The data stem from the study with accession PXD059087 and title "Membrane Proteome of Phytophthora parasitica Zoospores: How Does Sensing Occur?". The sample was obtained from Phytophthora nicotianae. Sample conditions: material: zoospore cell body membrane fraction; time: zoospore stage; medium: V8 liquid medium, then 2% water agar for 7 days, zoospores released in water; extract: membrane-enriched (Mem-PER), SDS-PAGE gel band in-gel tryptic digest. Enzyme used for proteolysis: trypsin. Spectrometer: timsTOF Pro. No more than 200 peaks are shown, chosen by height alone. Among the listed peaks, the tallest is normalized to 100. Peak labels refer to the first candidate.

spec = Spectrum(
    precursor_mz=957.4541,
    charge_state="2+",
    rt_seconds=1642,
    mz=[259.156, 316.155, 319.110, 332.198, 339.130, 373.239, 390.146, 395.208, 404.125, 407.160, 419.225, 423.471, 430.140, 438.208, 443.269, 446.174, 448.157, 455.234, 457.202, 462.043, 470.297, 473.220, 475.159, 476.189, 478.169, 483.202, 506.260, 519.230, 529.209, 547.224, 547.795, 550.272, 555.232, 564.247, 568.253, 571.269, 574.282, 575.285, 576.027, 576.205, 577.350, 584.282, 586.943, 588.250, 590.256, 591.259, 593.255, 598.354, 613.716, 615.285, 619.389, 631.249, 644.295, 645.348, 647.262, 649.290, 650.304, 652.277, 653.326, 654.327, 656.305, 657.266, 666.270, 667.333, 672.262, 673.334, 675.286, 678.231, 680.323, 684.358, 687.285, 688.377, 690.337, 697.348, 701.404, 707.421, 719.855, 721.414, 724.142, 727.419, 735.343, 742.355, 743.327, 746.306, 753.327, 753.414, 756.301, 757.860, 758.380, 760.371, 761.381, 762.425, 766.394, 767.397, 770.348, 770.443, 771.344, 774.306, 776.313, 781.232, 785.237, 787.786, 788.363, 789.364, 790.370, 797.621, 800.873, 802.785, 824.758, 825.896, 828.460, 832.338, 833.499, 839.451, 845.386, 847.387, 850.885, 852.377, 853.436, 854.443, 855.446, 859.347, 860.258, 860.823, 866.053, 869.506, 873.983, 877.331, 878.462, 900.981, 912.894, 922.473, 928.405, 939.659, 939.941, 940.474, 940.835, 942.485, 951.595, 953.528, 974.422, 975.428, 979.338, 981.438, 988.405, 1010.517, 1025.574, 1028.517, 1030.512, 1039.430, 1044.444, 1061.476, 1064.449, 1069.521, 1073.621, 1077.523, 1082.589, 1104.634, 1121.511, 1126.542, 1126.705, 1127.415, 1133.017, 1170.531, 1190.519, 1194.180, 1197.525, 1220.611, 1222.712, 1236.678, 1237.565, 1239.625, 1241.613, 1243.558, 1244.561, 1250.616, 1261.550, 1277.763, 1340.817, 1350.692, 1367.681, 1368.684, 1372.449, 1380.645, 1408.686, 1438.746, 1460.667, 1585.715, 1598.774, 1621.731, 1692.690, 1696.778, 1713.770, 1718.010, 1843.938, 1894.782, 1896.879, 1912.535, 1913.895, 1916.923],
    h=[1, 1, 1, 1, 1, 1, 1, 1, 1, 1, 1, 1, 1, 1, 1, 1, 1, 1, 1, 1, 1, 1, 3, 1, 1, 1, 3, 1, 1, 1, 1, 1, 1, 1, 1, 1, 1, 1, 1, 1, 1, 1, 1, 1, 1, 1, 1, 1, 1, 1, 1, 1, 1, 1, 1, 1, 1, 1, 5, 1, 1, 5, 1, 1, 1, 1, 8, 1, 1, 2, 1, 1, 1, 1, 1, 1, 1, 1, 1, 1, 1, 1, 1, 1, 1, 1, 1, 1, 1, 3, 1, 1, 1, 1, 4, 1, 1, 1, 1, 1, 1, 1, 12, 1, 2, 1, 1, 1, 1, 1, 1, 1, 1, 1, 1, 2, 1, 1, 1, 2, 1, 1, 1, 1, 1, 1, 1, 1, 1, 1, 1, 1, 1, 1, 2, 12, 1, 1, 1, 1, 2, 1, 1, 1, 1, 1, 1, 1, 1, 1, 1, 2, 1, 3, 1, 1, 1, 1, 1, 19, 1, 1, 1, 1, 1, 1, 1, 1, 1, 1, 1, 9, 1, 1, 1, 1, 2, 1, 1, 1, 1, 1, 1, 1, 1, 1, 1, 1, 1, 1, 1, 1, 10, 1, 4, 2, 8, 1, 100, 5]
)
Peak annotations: y3+ (332.20), y4+ (419.23), y5+ (506.26), y6+ (653.33), y8+ (853.44), y9+ (940.47), y10+ (1069.52), y11+ (1126.54), y12+ (1239.63), y13+ (1367.68), y13++ (684.36), y14+ (1438.75), y14++ (719.86), y15+ (1598.77), y16+ (1713.77), b3+ (316.16), b4+ (476.19), b5+ (547.22), b6+ (675.29), b7+ (788.36), b8+ (845.39), b9+ (974.42), b10+ (1061.48), b12+ (1261.55), y9-H2O+ (922.47), y16-NH3+ (1696.78), b5-H2O+ (529.21), b6-H2O+ (657.27), b7-H2O+ (770.35), b10-NH3+ (1044.44), b12-H2O+ (1243.56), b16-H2O+ (1621.73), a7+ (760.37), p+ (1913.90), internal-VDC[+57.0215]A (446.17), internal-C[+57.0215]AQL (473.22), internal-DC[+57.0215]AQ (475.16), y6+ M+1 (654.33), a7+ M+1 (761.38), b7+ M+1 (789.36), b9+ M+1 (975.43), b12-H2O+ M+1 (1244.56), y13+ M+1 (1368.68)
Sequence: TVDC[+57.0215]AQLGESSIFSSGQK, probability 0.99
Calculated monoisotopic mass: 1912.8837 Da | Precursor error: +5.2 ppm | Intensity explained: 67% | Peptide ends: one end was not made by the enzyme | Order taken from the database: T1-V2, S11-I12, G16-K18